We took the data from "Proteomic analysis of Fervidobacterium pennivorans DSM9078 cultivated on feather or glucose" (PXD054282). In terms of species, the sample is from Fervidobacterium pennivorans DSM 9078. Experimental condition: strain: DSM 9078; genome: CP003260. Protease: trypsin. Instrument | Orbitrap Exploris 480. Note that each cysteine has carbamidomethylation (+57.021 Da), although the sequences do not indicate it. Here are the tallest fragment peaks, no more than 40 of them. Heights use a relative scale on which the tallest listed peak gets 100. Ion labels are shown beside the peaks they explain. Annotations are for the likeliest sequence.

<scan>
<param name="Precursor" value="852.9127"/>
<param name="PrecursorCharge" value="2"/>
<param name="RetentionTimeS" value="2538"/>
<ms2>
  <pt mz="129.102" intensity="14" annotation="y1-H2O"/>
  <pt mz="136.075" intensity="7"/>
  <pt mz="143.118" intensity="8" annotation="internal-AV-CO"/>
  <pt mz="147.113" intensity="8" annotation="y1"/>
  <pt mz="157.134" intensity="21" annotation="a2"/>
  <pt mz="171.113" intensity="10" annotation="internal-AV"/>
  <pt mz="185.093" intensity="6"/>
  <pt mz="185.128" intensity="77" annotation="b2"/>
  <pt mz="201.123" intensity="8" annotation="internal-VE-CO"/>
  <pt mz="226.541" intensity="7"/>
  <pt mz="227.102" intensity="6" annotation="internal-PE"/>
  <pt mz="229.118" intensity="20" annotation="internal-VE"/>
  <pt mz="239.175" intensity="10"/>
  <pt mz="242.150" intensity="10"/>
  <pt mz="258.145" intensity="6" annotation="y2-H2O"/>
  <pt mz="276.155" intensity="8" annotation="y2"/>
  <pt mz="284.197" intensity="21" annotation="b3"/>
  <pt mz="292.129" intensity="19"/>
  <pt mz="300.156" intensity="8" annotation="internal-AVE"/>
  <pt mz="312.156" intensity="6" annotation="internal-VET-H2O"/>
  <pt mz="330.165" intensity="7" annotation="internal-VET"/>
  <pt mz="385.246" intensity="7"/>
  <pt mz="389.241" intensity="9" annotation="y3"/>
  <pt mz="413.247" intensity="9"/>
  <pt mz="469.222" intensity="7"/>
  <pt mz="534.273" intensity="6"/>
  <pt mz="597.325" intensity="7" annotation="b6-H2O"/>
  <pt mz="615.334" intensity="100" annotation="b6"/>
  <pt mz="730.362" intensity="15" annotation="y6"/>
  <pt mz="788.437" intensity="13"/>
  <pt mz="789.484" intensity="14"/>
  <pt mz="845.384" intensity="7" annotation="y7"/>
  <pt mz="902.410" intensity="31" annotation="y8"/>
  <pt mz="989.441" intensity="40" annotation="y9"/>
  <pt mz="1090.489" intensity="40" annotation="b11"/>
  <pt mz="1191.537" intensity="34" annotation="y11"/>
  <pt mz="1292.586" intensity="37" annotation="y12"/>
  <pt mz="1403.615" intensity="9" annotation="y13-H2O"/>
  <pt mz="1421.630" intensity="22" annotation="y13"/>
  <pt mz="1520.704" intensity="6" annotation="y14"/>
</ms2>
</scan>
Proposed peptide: IAVETTTSGDDPELEK
Reliability: 99%
Next best: none
Mods: none | Molecular formula: C71H117N17O31 | Calculated mass: 1703.8101 Da | Precursor error: +0.4 ppm | Taxon: Fervidobacterium pennivorans | Measured neutral mass: 1703.811 Da | Termini: one end was not made by the enzyme